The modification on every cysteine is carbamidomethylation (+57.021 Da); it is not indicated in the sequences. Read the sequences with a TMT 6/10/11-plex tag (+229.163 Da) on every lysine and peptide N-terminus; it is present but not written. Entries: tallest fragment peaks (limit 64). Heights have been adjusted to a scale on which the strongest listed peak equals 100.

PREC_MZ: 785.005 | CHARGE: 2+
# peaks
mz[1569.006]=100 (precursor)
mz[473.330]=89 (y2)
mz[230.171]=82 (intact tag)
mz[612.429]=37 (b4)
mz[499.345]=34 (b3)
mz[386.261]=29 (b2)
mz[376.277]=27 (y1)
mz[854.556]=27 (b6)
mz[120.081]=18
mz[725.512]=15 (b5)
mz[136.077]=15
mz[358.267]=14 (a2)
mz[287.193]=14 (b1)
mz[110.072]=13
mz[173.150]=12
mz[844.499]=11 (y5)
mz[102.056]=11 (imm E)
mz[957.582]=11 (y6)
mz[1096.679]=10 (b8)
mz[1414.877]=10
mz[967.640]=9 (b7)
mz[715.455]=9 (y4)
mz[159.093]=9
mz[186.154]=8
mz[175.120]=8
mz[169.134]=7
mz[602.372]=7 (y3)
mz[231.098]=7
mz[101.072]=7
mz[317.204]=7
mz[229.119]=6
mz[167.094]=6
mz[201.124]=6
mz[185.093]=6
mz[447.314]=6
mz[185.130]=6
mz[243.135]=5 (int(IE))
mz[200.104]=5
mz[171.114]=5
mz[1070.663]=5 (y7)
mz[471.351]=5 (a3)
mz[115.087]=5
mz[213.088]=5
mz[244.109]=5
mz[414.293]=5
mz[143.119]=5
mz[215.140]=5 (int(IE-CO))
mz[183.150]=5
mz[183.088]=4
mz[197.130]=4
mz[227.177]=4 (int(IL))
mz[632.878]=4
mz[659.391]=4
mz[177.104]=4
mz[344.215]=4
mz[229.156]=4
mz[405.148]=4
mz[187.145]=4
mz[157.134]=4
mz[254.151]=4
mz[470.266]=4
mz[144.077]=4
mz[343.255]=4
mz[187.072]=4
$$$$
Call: GVILIELEPK
Probability correct: 99%
Formula: C68[13C]8H131N13[15N]2O19 | Bonds covered: 9 of 9 | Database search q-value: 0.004 | Neutral mass: 1567.995 Da

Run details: This one is from Cupriavidus necator H16. Conditions of this sample: strain: H16; material: cells. The enzyme used for digestion was trypsin. MS used: Q Exactive. Fragment m/z values are singly charged equivalents where a charge could be assigned, and as recorded otherwise.